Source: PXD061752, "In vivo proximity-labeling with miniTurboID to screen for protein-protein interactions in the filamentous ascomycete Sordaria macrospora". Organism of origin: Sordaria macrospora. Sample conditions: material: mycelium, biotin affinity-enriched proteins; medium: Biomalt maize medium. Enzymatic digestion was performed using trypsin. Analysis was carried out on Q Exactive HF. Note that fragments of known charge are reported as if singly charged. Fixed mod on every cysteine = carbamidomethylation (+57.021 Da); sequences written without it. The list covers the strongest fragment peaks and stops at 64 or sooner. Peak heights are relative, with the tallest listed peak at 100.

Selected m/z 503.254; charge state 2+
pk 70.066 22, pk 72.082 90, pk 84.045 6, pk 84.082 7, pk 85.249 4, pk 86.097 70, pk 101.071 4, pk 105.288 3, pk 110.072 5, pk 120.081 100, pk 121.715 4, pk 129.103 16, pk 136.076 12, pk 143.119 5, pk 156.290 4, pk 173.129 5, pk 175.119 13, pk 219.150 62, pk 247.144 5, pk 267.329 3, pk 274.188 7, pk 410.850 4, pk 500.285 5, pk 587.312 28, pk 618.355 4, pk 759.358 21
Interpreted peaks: 70.066 is Imm-P | 72.082 is Imm-V | 84.045 is Imm-E-H2O | 120.081 is Imm-F | 175.119 is y1 | 219.150 is a2 | 247.144 is b2 | 274.188 is y2 | 500.285 is y4 | 587.312 is y5 | 759.358 is y7
Proposed peptide: VFGDSPEVR (prob. 0.99)
Mods: none; Molecular formula: C44H68N12O15; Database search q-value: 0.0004; Protein match: Dephospho-CoA kinase (SMACR_06457, A0A8S8ZNR2); Protein positions: 91-99; Protein's organism: Sordaria macrospora; Measured neutral mass: 1004.493 Da; Stretches of unproven order: V1-F2, G3-D4, P6-E7